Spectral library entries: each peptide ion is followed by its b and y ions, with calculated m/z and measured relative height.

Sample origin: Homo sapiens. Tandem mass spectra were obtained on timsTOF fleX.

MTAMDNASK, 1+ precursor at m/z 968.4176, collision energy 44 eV
305.182 427 y3+
419.225 758 y4+
435.173 999 b4+
534.252 475 y5+
550.200 475 b5+
664.243 564 b6+
665.292 540 y6+
735.280 467 b7+
736.329 516 y7+
822.312 346 b8+

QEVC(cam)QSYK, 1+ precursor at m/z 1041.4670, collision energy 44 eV
525.267 999 y4+
645.266 538 b5+
732.298 830 b6+
784.366 676 y6+
895.361 338 b7+

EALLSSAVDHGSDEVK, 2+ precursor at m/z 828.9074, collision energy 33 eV
314.171 999 b3+
672.356 848 b7+
771.363 438 y7+
771.425 547 b8+
985.458 342 y9+
1143.528 465 y11+
1230.560 452 y12+
1282.591 753 b13+
1343.644 260 y13+